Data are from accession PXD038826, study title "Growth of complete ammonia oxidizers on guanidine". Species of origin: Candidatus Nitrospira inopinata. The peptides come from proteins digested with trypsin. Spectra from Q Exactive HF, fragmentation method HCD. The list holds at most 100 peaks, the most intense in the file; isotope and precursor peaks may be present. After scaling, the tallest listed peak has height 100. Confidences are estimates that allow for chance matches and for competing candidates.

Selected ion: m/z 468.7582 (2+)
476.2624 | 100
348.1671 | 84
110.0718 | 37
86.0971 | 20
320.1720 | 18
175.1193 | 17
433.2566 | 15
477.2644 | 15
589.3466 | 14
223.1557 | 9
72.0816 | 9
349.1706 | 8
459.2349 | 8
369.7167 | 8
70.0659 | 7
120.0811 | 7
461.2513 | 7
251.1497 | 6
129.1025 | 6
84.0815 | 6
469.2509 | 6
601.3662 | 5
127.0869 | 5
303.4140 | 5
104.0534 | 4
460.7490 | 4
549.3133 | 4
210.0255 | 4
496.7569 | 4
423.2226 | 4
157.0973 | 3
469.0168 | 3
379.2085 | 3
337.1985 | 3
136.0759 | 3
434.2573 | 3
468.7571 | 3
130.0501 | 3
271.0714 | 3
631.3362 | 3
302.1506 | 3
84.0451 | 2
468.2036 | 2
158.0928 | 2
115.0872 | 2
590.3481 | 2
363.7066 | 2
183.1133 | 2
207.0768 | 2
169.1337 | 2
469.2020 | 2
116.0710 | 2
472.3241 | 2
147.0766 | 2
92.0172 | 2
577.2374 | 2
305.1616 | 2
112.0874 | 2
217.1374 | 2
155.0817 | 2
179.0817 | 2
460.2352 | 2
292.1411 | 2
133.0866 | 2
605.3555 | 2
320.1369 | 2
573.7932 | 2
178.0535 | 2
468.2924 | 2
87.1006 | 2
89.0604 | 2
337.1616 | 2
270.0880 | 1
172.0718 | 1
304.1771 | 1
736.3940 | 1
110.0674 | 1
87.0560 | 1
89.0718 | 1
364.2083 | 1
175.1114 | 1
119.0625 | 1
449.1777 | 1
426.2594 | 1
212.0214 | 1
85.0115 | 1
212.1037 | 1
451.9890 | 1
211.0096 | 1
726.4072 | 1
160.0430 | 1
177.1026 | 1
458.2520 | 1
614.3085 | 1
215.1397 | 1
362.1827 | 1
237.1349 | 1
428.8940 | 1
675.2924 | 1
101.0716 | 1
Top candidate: [Gln->pyro-Glu]-QVHIPGFR (confidence 99%)
Modified residues: cyclisation to pyroglutamate on the N-terminus
Molecular formula: C44H65N13O10
Monoisotopic mass: 935.4977 Da
Share of listed intensity explained: 74%
Organism: Candidatus Nitrospira
Measured neutral mass: 935.502 Da
Residues whose order the peaks leave open: Q1-V2, G6-F7
Assignments: immonium P 70.0659, immonium V 72.0816, a1 84.0451, immonium L/I 86.0971, immonium L/I isotope 87.1006, immonium Q 101.0716, immonium H 110.0718, immonium R-NH3 112.0874, immonium F 120.0811, internal PG-CO 127.0869, internal PG 155.0817, y1-NH3 158.0928, y1 175.1193, a2 183.1133, internal HI-CO 223.1557, internal VH 237.1349, internal HI 251.1497, internal PGF 302.1506, y2-H2O 304.1771, y2-NH3 305.1616, a3 320.1720, b3 348.1671, b3 isotope 349.1706, y3-NH3 362.1827, y6^2 363.7066, y6^2 isotope 364.2083, y3 379.2085, a4 433.2566, a4 isotope 434.2573, y4-H2O 458.2520, y4-NH3 459.2349, y4-NH3 isotope 460.2352, b4 461.2513, precursor^2 468.7571, y4 476.2624, y4 isotope 477.2644, y5 589.3466, y5 isotope 590.3481, y6 726.4072